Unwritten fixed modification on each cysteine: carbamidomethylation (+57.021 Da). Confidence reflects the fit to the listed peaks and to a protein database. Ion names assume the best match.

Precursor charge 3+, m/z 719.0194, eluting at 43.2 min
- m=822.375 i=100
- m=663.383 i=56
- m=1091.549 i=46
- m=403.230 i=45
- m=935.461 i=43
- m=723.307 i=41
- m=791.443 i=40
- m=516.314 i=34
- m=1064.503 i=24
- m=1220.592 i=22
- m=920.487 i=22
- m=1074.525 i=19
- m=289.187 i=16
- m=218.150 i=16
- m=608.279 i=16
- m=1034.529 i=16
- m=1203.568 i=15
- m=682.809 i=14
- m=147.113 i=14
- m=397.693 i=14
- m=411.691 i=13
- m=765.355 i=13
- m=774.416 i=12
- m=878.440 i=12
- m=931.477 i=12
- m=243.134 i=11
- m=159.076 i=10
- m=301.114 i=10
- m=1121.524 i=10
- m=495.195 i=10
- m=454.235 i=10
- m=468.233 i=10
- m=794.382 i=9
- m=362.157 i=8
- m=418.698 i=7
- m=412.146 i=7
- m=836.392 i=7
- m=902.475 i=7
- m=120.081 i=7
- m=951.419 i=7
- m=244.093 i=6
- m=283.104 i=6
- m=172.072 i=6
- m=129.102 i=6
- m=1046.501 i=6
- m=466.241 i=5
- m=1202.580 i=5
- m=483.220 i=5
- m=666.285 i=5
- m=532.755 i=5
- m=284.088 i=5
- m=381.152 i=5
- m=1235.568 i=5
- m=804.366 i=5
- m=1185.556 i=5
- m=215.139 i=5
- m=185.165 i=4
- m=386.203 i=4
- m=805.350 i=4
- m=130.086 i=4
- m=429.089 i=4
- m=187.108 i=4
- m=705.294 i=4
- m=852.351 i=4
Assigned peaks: 147.11 y1 +K | 218.15 y2 +A | 289.19 y3 +A | 403.23 y4 +N | 516.31 y5 +I | 663.38 y6 +F | 791.44 y7 +Q | 920.49 y8 +E | 1034.53 y9 +N | 1091.55 y10 +G | 1220.59 y11 +E | 723.31 b6 | 362.16 b6(2+) | 822.38 b7 +V | 411.69 b7(2+) | 935.46 b8 +L | 468.23 b8(2+) | 1064.50 b9 +E | 532.76 b9(2+) | 1121.52 b10 +G | 1235.57 b11 +N | 682.81 b12(2+) +E | 129.10 y1-H2O | 130.09 y1-NH3 | 386.20 y4-NH3 | 774.42 y7-NH3 | 902.48 y8-H2O | 1074.53 y10-NH3 | 1202.58 y11-H2O | 1203.57 y11-NH3 | 705.29 b6-H2O | 804.37 b7-H2O | 805.35 b7-NH3 | 1046.50 b9-H2O | 794.38 a7 | 172.07 internal-GN | 215.14 internal-IE-CO | 243.13 internal-IE | 244.09 internal-NE | 283.10 internal-EGN-H2O | 301.11 internal-EGN | 381.15 internal-EHN | 120.08 Imm-F
Proposed peptide: (carb)-GEHNIEVLEGNEQFINAAK
Certainty: almost certain
Lower-ranked matches: none found
Modified residues: carbamylation on the N-terminus; Theoretical neutral mass: 2154.0342 Da; Explained intensity: 82%

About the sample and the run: Species sampled: Homo sapiens. The sample: clinical group: histologically normal; time: fetal; material: testis; extract: SDS-PAGE gel protein fractionation; method: gel fractionation, LTQ Orbitrap Velos; fraction: 26. Method used for fragmentation: HCD.